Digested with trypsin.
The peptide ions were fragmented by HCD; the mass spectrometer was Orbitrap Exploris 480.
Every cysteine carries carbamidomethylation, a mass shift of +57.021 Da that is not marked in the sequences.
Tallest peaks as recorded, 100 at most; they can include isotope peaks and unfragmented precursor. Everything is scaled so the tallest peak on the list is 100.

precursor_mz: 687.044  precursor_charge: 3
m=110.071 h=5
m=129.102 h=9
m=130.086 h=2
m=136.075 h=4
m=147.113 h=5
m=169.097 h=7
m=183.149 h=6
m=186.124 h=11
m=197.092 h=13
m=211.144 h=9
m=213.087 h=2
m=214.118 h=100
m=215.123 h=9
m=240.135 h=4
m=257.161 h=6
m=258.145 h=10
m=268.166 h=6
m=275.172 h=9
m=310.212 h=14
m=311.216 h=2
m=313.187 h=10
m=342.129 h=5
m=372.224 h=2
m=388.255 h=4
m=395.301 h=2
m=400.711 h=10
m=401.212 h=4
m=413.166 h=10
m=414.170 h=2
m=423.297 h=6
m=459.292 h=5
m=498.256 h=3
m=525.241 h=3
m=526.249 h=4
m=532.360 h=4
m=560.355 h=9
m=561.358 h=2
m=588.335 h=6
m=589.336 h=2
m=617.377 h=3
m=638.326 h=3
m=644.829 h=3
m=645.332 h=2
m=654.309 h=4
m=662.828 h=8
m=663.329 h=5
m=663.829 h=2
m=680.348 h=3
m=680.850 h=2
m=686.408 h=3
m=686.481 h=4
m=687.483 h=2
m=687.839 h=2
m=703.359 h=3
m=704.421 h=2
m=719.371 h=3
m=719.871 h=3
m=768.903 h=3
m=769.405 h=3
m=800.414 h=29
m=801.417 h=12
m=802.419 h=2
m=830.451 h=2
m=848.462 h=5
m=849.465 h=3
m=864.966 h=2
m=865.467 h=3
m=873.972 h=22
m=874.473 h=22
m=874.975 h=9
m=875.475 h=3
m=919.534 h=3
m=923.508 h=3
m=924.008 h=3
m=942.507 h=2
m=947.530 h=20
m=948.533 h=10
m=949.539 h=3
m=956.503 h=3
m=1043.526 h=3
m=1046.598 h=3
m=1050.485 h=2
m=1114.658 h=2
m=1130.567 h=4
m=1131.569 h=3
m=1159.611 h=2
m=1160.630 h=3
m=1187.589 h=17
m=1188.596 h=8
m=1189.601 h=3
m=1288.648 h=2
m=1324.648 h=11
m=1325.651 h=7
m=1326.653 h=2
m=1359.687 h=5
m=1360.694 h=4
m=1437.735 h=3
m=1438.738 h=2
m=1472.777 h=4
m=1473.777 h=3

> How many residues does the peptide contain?
20 residues in total.

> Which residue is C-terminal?
That is lysine (K).

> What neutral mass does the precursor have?
2058.110 Da, obtained as 3 × (m/z − 1.00728).

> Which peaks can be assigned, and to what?
214.118 b2, 800.414 y7, 873.972 y17^2, 874.473 y17^2 M+1, 1187.589 y12, 310.212 internal-VPI, 197.092 b2-NH3, 801.417 y7 M+1, 1324.648 y13, 186.124 a2, 400.711 y7^2, 413.166 internal-PDEA, 313.187 b3, 258.145 y2-NH3, 211.144 internal-PI, 874.975 y17^2 M+2, 215.123 b2 M+1, 275.172 y2, 560.355 internal-PIVLH, 129.102 y1-H2O, 1188.596 y12 M+1, 662.828 y13^2, 1325.651 y13 M+1, 588.335 y5, 257.161 y2-H2O, 183.149 internal-PI-CO, 423.297 internal-PIVL, 147.113 y1, 459.292 y4, 663.329 y13^2 M+1, 342.129 internal-PDE, 110.071 imm H, 401.212 y7^2 M+1, 388.255 y3, 526.249 internal-PDEAI, 654.309 y13-NH3^2, 1130.567 y11, 768.903 y15^2, 924.008 y18^2 M+1, 1437.735 y14, 923.508 y18^2, 956.503 y9, 875.475 y17^2 M+3, 769.405 y15^2 M+1, 703.359 y6, 1189.601 y12 M+2, 617.377 internal-PIVLHG, 719.871 y14^2 M+1, 719.371 y14^2, 865.467 y17-NH3^2, 1131.569 y11 M+1, 130.086 y1-NH3, 561.358 internal-PIVLH M+1, 1326.653 y13 M+2, 311.216 internal-VPI M+1, 663.829 y13^2 M+2, 802.419 y7 M+2, 213.087 internal-PD, 589.336 y5 M+1, 1438.738 y14 M+1, 864.966 y17-H2O^2, 414.170 internal-PDEA M+1

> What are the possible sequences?
VNVPIVLHGSSGVPDEAIQK [99%]

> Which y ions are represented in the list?
y1, y2, y3, y4, y5, y6, y7, y9, y11, y12, y13, y14, y15, y17 and y18.

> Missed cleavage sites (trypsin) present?
No missed sites.

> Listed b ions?
b2 and b3.

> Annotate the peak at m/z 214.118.
Peak at m/z 214.118, assigned b2: the first 2 residues (VN), charge 1+.